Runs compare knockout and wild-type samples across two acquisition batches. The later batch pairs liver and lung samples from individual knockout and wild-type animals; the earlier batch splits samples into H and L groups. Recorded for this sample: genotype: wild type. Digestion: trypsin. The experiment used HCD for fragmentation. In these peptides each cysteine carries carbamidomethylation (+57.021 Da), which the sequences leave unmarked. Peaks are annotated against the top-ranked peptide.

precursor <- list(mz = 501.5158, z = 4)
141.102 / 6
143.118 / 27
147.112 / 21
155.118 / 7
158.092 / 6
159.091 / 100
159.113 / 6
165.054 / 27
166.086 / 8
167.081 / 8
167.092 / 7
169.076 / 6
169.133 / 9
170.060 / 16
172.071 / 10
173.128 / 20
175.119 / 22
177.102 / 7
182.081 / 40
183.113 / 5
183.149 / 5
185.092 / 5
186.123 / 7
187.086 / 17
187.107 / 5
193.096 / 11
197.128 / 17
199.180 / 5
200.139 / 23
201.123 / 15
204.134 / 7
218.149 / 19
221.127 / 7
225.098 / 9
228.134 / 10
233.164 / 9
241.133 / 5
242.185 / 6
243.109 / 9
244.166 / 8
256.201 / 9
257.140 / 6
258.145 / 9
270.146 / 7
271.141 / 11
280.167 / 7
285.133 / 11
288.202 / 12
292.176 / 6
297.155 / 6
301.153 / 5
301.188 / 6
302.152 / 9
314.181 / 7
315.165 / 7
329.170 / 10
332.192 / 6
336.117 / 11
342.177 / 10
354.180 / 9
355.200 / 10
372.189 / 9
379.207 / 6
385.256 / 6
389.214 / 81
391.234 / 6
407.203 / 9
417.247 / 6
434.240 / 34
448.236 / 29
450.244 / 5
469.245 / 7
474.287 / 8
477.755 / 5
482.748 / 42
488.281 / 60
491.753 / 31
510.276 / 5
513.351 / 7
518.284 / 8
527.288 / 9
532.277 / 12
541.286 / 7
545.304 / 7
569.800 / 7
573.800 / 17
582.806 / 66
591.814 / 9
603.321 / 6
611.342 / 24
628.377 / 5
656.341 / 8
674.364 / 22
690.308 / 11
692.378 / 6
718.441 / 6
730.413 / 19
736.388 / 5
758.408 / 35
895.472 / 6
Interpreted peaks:
147.11,y1 +K
218.15,y2 +A
332.19,y3 +N
389.21,y4 +G
488.28,y5 +V
674.36,y6 +W
474.29,b4
611.34,b5 +H
758.41,b6 +F
895.47,b7 +H
448.24,b7 2+
491.75,b8 2+ +S
541.29,b9 2+ +V
591.81,b10 2+ +T
200.14,y2-H2O
201.12,y2-NH3
314.18,y3-H2O
315.17,y3-NH3
372.19,y4-NH3
329.17,y6-NH3 2+
482.75,b8-H2O 2+
532.28,b9-H2O 2+
582.81,b10-H2O 2+
656.34,b11-H2O 2+
730.41,a6
159.11,int(SV-CO)
172.07,int(GN)
187.11,int(SV)
225.10,int(HS)
243.11,int(GNA)
257.14,int(HF-CO)
271.14,int(VGN)
285.13,int(HF)
342.18,int(VGNA)
159.09,immonium W
Possible identities: {"GRFLHFHSVTFWVGNAK": "99%"}
Chemical formula: C96H135N27O21; Theoretical neutral mass: 2002.0326 Da; Bonds covered: 13 of 16; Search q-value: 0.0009; Order not shown by the fragments: G1-L4